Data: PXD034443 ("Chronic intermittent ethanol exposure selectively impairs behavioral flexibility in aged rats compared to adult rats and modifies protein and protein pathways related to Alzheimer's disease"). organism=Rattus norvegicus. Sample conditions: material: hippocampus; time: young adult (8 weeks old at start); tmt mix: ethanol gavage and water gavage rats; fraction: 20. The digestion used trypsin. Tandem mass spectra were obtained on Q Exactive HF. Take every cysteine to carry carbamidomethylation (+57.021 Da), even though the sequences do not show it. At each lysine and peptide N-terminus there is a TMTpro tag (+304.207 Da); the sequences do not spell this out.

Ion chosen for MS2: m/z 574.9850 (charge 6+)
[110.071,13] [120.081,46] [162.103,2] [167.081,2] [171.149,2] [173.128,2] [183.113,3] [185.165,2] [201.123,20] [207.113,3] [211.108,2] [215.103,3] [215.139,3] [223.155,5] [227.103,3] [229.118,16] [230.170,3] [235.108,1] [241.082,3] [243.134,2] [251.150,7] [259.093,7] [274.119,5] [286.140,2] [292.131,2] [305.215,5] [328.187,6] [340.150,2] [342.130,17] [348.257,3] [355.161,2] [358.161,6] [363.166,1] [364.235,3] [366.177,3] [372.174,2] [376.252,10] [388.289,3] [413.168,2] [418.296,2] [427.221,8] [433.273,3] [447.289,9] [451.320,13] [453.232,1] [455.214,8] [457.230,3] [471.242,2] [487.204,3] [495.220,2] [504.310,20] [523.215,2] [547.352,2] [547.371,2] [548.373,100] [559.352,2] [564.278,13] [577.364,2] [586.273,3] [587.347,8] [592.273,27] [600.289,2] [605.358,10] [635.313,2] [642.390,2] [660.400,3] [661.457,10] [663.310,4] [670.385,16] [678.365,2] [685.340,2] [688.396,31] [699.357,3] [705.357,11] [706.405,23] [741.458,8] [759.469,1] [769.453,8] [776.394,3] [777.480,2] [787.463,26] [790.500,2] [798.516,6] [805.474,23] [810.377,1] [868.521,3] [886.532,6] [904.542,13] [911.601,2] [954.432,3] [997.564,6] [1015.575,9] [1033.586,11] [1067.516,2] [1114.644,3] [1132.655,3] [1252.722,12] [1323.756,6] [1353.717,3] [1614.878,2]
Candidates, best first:
1. AAGTTVVEVEEIVDIGSFAPEDIHIPK 0.99
PTMs: only the fixed ones | Formula: C143[13C]14H252N32[15N]4O49 | Theoretical neutral mass: 3443.8685 Da | Cleavages seen: 17 of 26 | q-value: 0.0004 | Protein: Succinyl-CoA:3-ketoacid coenzyme A transferase 1, mitochondrial (Oxct1, B2GV06) | Organism: Rattus norvegicus | Precursor neutral mass: 3443.866 Da
Peak labels:
y1: 451.320
y2: 548.373
y3: 661.457
y4: 798.516
y5: 911.601
y8: 1252.722
y9: 1323.756
y12: 1614.878
b1: 376.252
b2: 447.289
b3: 504.310
b4: 605.358
b5: 706.405
b6: 805.474
b7: 904.542
b8: 1033.586
b9: 1132.655
b4-H2O: 587.347
b5-H2O: 688.396
b6-H2O: 787.463
b7-H2O: 886.532
b8-H2O: 1015.575
b9-H2O: 1114.644
a1: 348.257
a4: 577.364
a6: 777.480
TV-CO internal: 173.128
TV-H2O internal: 183.113
TV internal: 201.123
SF-CO internal: 207.113
VE-H2O internal: 211.108
VD internal: 215.103
EI-CO internal: 215.139
IH-CO internal: 223.155
PE internal: 227.103
VE internal: 229.118
SF internal: 235.108
EE-H2O internal: 241.082
EI internal: 243.134
IH internal: 251.150
EE internal: 259.093
GSF-H2O internal: 274.119
DIG internal: 286.140
GSF internal: 292.131
VVE internal: 328.187
EVE-H2O internal: 340.150
PED internal: 342.130
EVE internal: 358.161
GSFA internal: 363.166
IHI internal: 364.235
DIH internal: 366.177
EEI internal: 372.174
APED internal: 413.168
PEDI internal: 455.214
VEVE internal: 457.230
VEEI internal: 471.242
EVEE internal: 487.204
EDIH internal: 495.220
PEDIH internal: 592.273
PEDIHI internal: 705.357
immonium H: 110.071
immonium F: 120.081
intact tag: 305.215